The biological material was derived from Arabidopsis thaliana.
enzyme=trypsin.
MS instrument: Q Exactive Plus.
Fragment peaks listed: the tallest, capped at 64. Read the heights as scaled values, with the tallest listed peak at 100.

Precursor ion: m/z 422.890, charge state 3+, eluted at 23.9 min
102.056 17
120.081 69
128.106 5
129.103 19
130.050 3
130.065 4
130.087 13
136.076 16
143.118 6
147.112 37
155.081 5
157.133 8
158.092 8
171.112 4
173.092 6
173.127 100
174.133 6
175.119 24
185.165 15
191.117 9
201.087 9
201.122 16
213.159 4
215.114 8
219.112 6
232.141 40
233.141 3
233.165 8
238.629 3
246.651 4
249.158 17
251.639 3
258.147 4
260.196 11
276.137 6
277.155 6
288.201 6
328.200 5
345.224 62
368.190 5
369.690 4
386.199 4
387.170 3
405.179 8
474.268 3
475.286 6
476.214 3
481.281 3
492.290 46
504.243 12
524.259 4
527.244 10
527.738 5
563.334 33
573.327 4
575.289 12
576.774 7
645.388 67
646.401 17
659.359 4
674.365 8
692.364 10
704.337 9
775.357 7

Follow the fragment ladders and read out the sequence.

The precursor m/z of 422.890 at charge 3+ translates to a neutral mass of 1265.648 Da.

The y series is read from the C-terminus and starts from water plus a proton (19.018):
y1 175.119: +156.101 = R
y2 232.141: +57.022 = G
y3 345.224: +113.083 = L/I
y4 492.290: +147.066 = F
y5 563.334: +71.044 = A
y6 692.364: +129.030 = E
Step from the last y ion to MH+: 574.29 = a stretch of undetermined residues

b series, reading in from the N-terminus, initial value a proton (1.007):
b2 276.137: +275.130 = possibly F + Q, or K + M(+15.99)
b3 405.179: +129.042 = E
b4 504.243: +99.064 = V
b5 575.289: +71.046 = A
b6 704.337: +129.048 = E
b7 775.357: +71.020 = A

Together the steps give (275.130 Da)EVAEAFLGR, with each open stretch written as its mass. I and L are not distinguished.

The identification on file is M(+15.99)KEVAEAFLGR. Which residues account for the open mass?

The gap of 275.130 is M(+15.99)K, calculated 275.130.
Total: 1265.644 Da calculated, 1265.648 Da from the precursor.

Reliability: 99%
Ion assignments: y1 175.12, y2 232.14, y3 345.22, y4 492.29, y4++ 246.65, y5 563.33, y6 692.36, b2 276.14, b3 405.18, b4 504.24, b5 575.29, b6 704.34, b7 775.36, y1-NH3 158.09, y2-NH3 215.11, y3-NH3 328.20, y6-H2O 674.37, b3-H2O 387.17, VA-CO internal 143.12, VA internal 171.11, AE-CO internal 173.09, AF-CO internal 191.12, AE internal 201.09, AF internal 219.11, KE internal 258.15, immonium E 102.06, immonium F 120.08